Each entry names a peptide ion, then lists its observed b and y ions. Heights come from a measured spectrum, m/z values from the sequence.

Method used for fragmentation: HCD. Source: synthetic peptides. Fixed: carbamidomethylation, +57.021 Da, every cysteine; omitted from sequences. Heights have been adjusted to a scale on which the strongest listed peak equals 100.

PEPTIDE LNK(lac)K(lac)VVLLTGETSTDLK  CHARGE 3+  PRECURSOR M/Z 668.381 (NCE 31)
147.113	82	y1
228.134	77	b2
260.197	37	y2
314.687	14	b4^2
332.679	5	y6^2
364.221	27	b5^2
375.224	22	y3
413.755	21	b6^2
428.250	31	b3
470.297	18	b7^2
563.304	22	y5
577.363	5	b9^2
628.366	40	b4
664.351	44	y6
727.435	72	b5
826.503	68	b6
850.415	100	y8
872.472	5	b15^2
939.587	24	b7
951.463	83	y9
1052.671	9	b8
1064.547	27	y10
1153.719	1	b9
1177.631	3	y11

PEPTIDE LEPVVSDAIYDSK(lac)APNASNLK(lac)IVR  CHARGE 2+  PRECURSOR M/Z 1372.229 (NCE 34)
175.119	10	y1
243.134	8	b2
274.187	6	y2
340.187	5	b3
387.271	9	y3
439.255	6	b4
538.324	5	b5
587.388	4	y4
625.356	2	b6
700.472	3	y5
811.420	13	b8
814.515	5	y6
901.547	9	y7
924.504	3	b9
972.584	6	y8
1086.627	3	y9
1183.679	100	y10
1254.716	52	y11
1454.833	11	y12
1541.865	22	y13
1656.891	17	y14
1819.955	29	y15
1933.039	6	y16

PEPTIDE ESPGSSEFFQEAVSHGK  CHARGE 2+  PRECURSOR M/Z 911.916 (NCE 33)
147.113	15	y1
204.134	23	y2
217.082	5	b2
341.193	26	y3
428.220	59	y8^2
428.225	59	y4
458.188	22	b5
527.294	20	y5
598.331	26	y6
726.841	5	y13^2
727.373	26	y7
755.352	5	y14^2
803.878	100	y15^2
847.394	6	y16^2
855.432	25	y8
1002.500	57	y9
1149.569	45	y10
1278.611	21	y11
1365.643	25	y12
1452.675	11	y13
1509.697	17	y14
1606.750	6	y15

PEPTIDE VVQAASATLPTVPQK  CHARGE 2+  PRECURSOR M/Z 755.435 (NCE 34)
147.113	16	y1
199.144	13	b2
275.171	5	y2
327.203	34	b3
372.224	100	y3
398.240	15	b4
669.393	57	y6
782.477	8	y7
883.525	19	y8
954.562	6	y9
1041.594	27	y10
1112.631	23	y11
1183.668	13	y12

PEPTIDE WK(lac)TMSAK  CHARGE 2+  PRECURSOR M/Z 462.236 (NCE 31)
147.113	47	y1
218.150	20	y2
305.182	54	y3
310.149	1	b4^2
369.197	6	y6^2
387.203	21	b2
389.184	2	b6^2
436.222	16	y4
488.250	10	b3
537.270	100	y5
619.291	1	b4
706.323	1	b5
737.386	88	y6
777.360	3	b6

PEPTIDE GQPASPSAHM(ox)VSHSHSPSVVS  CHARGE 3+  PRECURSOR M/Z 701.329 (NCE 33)
186.087	100	b2
205.118	20	y2
488.271	21	y5
807.858	27	b16^2
831.389	32	y16^2
958.950	98	y19^2

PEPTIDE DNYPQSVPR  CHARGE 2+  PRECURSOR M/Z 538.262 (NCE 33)
175.119	6	y1
230.077	52	b2
272.172	14	y2
293.669	1	y5^2
342.195	30	y6^2
371.240	3	y3
393.140	3	b3
423.727	5	y7^2
458.272	15	y4
490.193	1	b4
586.331	15	y5
683.383	100	y6
846.447	11	y7
901.405	1	b8

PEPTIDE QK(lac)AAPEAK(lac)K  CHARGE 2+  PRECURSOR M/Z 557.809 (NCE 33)
147.113	14	y1
322.684	12	y5^2
329.182	14	b2
347.229	25	y2
358.203	2	y6^2
400.219	7	b3
418.266	22	y3
471.256	4	b4
493.779	2	y8^2
547.309	5	y4
568.309	1	b5
644.361	100	y5
715.398	30	y6
786.436	62	y7
968.505	3	b8
986.552	5	y8

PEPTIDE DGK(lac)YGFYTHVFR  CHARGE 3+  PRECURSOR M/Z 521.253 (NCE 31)
173.056	17	b2
175.119	43	y1
279.661	20	y4^2
322.187	24	y2
330.185	27	y5^2
373.172	100	b3
411.716	22	y6^2
421.256	36	y3
452.198	1	b7^2
485.251	36	y7^2
513.761	88	y8^2
558.315	49	y4
595.293	81	y9^2
659.362	78	y5
695.351	2	y10^2
740.325	1	b6
822.426	45	y6
969.494	7	y7
1026.516	26	y8
1189.579	9	y9